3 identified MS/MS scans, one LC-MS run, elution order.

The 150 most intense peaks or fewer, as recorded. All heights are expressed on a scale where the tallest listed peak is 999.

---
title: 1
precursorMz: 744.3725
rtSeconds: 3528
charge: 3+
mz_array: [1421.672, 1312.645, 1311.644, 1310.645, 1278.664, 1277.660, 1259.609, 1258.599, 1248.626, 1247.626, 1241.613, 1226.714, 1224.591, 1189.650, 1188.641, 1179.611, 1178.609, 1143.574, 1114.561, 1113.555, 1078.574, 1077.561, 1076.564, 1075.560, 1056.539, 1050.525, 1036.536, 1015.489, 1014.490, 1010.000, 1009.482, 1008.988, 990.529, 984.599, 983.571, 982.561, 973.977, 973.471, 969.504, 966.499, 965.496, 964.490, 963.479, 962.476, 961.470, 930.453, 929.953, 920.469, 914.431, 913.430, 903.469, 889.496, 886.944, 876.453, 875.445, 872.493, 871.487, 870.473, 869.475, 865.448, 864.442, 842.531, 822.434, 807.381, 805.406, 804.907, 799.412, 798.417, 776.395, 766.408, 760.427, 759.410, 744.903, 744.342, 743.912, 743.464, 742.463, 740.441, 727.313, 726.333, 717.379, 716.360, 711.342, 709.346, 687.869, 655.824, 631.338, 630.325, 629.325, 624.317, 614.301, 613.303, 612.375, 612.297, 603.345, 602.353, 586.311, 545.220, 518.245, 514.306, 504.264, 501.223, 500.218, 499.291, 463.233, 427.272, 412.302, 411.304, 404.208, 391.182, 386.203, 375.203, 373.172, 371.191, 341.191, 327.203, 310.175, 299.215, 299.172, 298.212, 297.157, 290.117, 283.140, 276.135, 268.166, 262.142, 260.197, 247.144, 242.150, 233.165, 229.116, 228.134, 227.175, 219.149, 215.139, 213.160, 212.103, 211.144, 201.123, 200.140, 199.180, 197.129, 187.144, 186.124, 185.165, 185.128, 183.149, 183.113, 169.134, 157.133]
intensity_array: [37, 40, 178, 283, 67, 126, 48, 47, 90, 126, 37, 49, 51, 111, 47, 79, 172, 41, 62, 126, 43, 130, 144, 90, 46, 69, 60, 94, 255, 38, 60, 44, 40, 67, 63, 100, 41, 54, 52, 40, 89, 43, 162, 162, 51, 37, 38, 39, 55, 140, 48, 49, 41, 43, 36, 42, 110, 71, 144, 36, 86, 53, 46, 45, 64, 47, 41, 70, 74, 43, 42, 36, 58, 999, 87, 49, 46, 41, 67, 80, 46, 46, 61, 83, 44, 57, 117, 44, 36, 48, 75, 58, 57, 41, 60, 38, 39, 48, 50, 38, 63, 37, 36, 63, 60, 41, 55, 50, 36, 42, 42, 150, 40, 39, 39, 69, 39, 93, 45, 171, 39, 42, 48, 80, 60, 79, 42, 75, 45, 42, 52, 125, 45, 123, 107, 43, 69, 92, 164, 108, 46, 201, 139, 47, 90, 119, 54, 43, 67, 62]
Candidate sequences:
* LTASSYGLQPYHFYVIEDK, probability 0.99
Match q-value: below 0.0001
Fragment ions: 262.14: y2+ | 391.18: y3+ | 504.26: y4+ | 1050.53: y8+ | 1310.65: y10+ | 655.82: y10++ | 776.40: y12++ | 804.91: y13++ | 929.95: y15++ | 973.47: y16++ | 1008.99: y17++ | 215.14: b2+ | 373.17: y3-H2O+ | 586.31: y5-NH3+ | 1421.67: y11-NH3+ | 711.34: y11-NH3++ | 197.13: b2-H2O+ | 268.17: b3-H2O+ | 187.14: a2+ | 805.41: y13++ iso1 | 930.45: y15++ iso1 | 973.98: y16++ iso1 | 1009.48: y17++ iso1 | 1311.64: y10+ iso1 | 1312.65: y10+ iso2

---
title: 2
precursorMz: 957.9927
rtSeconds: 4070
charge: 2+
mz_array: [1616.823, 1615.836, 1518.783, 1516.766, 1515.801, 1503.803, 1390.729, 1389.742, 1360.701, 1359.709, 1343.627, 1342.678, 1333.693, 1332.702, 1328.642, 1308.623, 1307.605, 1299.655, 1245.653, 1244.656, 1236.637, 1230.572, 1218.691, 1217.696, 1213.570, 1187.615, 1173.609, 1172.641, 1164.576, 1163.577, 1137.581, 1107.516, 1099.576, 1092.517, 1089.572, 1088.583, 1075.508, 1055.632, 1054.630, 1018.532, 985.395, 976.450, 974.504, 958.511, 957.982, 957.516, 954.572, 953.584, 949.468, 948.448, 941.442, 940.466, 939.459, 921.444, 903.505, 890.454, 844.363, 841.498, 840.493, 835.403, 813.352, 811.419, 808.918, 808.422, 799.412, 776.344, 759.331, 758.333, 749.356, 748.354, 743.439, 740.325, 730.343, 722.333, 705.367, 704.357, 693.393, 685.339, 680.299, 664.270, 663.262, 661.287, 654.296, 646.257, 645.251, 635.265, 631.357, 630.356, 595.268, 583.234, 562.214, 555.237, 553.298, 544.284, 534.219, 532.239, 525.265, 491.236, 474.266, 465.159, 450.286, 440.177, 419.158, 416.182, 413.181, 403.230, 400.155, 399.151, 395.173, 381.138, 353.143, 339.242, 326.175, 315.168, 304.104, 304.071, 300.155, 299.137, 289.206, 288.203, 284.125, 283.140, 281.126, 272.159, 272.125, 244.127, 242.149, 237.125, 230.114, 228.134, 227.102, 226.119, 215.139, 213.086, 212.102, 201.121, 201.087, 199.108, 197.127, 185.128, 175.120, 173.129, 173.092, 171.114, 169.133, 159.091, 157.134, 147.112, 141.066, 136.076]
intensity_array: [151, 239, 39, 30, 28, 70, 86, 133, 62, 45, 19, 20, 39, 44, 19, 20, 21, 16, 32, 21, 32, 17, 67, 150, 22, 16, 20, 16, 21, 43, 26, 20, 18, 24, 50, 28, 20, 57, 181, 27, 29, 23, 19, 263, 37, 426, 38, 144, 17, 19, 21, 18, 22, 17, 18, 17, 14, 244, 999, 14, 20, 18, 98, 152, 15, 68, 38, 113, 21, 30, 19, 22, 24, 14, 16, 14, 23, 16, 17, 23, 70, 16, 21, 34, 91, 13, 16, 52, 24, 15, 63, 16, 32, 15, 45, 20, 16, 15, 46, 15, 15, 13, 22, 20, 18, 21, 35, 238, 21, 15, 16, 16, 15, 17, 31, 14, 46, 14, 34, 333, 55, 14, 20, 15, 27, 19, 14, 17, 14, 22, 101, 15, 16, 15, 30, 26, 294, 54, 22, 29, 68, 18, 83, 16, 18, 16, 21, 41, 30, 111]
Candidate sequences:
* GEVPEGEYTIPIGVADIR, probability 0.98
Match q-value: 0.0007
Fragment ions: 175.12: y1+ | 288.20: y2+ | 403.23: y3+ | 474.27: y4+ | 630.36: y6+ | 743.44: y7+ | 840.49: y8+ | 953.58: y9+ | 1054.63: y10+ | 1217.70: y11+ | 1075.51: b10+ | 1342.68: b13+ | 1515.80: y14-NH3+ | 680.30: b7-H2O+ | 949.47: prec-NH3++ | 228.13: GVA internal | 284.13: PEG internal | 300.16: ADI internal | 553.30: PIGVAD internal | 136.08: imm. Y | 289.21: y2+ iso1 | 631.36: y6+ iso1 | 841.50: y8+ iso1 | 1055.63: y10+ iso1 | 1218.69: y11+ iso1

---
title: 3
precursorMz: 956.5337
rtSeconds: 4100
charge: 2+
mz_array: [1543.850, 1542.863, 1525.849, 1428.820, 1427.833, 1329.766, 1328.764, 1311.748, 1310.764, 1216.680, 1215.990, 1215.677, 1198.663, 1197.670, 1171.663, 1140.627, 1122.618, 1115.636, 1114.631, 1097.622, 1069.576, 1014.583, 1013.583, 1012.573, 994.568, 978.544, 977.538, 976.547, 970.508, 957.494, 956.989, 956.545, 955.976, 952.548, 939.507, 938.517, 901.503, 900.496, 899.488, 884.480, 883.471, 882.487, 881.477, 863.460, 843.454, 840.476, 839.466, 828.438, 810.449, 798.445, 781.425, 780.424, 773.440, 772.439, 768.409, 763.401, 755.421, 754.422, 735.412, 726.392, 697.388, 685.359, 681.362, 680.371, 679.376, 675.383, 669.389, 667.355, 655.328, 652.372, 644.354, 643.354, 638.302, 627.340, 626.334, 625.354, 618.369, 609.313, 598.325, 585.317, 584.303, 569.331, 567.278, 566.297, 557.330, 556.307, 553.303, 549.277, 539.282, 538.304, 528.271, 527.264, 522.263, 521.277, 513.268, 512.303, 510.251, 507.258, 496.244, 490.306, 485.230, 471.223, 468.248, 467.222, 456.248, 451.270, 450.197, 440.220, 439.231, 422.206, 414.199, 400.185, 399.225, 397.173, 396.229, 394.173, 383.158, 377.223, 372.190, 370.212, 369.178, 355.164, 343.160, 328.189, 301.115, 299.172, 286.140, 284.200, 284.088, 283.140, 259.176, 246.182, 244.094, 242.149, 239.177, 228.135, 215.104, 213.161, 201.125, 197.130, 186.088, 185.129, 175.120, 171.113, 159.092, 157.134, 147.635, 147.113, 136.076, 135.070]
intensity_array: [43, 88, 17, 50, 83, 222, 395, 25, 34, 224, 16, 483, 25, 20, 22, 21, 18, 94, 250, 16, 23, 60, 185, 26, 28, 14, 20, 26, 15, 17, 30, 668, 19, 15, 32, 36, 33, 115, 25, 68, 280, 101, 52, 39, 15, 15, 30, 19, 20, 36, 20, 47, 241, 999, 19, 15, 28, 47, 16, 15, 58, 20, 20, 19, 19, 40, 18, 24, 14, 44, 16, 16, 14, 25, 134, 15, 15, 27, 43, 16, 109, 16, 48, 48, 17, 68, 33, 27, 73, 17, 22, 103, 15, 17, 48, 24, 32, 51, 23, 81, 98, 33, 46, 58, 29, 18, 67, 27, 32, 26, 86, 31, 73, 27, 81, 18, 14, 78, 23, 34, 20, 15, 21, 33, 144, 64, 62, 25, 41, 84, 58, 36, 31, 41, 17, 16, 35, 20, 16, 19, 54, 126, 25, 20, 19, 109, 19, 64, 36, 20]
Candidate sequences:
* ALGQDVLTTLQPGQLMVK, probability 0.99
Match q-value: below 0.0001
Fragment ions: 147.11: y1+ | 246.18: y2+ | 377.22: y3+ | 490.31: y4+ | 618.37: y5+ | 675.38: y6+ | 772.44: y7+ | 900.50: y8+ | 1013.58: y9+ | 1114.63: y10+ | 1215.68: y11+ | 1328.76: y12+ | 1427.83: y13+ | 1542.86: y14+ | 185.13: b2+ | 242.15: b3+ | 370.21: b4+ | 485.23: b5+ | 584.30: b6+ | 697.39: b7+ | 798.45: b8+ | 899.49: b9+ | 1012.57: b10+ | 1140.63: b11+ | 883.47: y8-NH3+ | 1197.67: y11-H2O+ | 1198.66: y11-NH3+ | 1310.76: y12-H2O+ | 1311.75: y12-NH3+ | 1525.85: y14-NH3+ | 467.22: b5-H2O+ | 566.30: b6-H2O+ | 567.28: b6-NH3+ | 679.38: b7-H2O+ | 680.37: b7-NH3+ | 780.42: b8-H2O+ | 881.48: b9-H2O+ | 994.57: b10-H2O+ | 1122.62: b11-H2O+ | 157.13: a2+ | 556.31: a6+ | 669.39: a7+ | 171.11: LG internal | 186.09: GQ internal | 213.16: VL internal | 215.10: DV internal | 244.09: QD internal | 283.14: QPG internal | 299.17: LGQ internal | 301.12: GQD internal | 328.19: DVL internal | 343.16: QDV internal | 400.19: GQDV internal | 414.20: LGQD internal | 456.25: QDVL internal | 527.26: PGQLM internal | 626.33: PGQLMV internal | 528.27: PGQLM internal iso1 | 627.34: PGQLMV internal iso1 | 773.44: y7+ iso1 | 781.43: b8-H2O+ iso1 | 884.48: y8-NH3+ iso1 | 901.50: y8+ iso1 | 1014.58: y9+ iso1 | 1115.64: y10+ iso1 | 1216.68: y11+ iso1 | 1329.77: y12+ iso1

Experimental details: Organism(s): Maribacter sp. MAR_2009_72. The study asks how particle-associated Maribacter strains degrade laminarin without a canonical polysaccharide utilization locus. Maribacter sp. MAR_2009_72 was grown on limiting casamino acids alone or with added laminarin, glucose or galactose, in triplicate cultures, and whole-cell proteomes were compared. Experimental condition: strain: MAR_2009_72 (DSM 29384); material: cells; medium: HaHa_100V with 0.3 g/L casamino acids; treatment: galactose; dose: 2 g/L; time: harvest at OD600 0.25. Enzymatic digestion was performed using trypsin. The measurements used Q Exactive HF as the mass spectrometer and HCD for fragmentation.